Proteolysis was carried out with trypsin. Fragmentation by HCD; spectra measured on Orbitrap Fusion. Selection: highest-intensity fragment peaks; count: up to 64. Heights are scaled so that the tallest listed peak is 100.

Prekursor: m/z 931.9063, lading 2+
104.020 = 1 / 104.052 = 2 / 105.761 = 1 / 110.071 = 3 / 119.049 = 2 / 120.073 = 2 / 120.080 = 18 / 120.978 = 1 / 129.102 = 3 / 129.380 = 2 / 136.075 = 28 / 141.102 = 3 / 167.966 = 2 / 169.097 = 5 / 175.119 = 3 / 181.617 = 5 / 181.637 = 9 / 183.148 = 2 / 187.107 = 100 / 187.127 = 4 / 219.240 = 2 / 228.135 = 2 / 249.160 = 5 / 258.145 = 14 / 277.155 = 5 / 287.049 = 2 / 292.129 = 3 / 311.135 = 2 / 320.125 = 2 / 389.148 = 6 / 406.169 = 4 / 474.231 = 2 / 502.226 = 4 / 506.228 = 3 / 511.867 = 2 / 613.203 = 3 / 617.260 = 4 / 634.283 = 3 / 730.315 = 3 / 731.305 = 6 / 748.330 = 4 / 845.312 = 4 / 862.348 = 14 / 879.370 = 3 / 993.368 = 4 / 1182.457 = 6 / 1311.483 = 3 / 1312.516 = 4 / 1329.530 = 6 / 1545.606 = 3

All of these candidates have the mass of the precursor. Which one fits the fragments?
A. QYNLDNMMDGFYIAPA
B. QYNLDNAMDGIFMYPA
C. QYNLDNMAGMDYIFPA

Which one? A, QYNLDNMMDGFYIAPA. The counts of b and y ions that match are 9 for A, 5 for B and 6 for C.

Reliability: 0.99
Assignments:
  104.052 imm. M
  120.080 imm. F
  136.075 imm. Y
  169.097 y2-18
  187.107 y2
  228.135 NL internal
  249.160 YI-28 internal
  258.145 y3
  277.155 YI internal
  292.129 b2
  320.125 DGF internal
  389.148 b3-17
  406.169 b3
  502.226 b4-17
  506.228 YNLD internal
  617.260 b5-17
  634.283 b5
  730.315 b6-18
  731.305 b6-17
  748.330 b6
  862.348 b7-17
  879.370 b7
  1182.457 b10
  1329.530 b11